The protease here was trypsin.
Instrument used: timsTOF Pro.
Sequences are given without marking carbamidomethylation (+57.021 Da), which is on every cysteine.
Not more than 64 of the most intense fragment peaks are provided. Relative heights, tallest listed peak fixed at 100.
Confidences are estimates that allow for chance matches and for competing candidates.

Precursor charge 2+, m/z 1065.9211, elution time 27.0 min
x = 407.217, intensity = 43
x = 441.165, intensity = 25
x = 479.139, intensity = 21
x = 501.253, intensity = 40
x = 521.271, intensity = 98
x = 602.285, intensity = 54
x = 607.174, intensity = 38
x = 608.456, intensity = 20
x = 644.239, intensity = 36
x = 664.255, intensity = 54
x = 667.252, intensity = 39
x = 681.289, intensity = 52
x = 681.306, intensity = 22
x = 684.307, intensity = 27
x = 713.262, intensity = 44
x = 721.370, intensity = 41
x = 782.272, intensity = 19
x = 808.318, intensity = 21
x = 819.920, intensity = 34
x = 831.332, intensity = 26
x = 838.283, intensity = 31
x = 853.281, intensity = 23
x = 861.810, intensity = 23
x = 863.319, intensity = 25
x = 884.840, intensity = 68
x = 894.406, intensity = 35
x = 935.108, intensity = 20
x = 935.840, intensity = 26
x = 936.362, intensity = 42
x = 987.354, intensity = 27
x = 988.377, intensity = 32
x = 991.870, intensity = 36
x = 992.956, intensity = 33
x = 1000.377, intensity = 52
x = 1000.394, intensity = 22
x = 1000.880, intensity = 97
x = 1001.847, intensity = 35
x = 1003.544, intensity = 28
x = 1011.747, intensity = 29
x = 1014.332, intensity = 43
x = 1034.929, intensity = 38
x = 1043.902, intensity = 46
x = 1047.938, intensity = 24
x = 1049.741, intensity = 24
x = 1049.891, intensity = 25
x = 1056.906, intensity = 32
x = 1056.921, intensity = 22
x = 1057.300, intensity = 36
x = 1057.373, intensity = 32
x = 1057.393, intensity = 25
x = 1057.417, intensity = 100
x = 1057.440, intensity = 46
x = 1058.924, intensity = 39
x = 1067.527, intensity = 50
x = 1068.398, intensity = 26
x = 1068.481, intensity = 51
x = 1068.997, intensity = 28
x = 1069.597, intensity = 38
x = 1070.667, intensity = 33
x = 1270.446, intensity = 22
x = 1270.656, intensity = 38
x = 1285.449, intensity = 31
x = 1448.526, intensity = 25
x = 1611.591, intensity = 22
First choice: TYVHTCCNHNYCNFQL
Confidence in the match: 90%
Modified residues: only the fixed ones
Formula: C90H127N27O28S3
Calculated mass: 2129.8506 Da
Precursor mass error: -10.8 ppm
Observed mass: 2129.828 Da
Stretches of unproven order: T1-H4, C6-Y11, N13-F14
Ions assigned:
* 501.253 = b4
* 521.271 = y4
* 602.285 = b5
* 681.306 = y5
* 936.362 = b14++
* 991.870 = b15-NH3++
* 1000.394 = b15++
* 1056.921 = parent-H2O++
* 1057.417 = parent-NH3++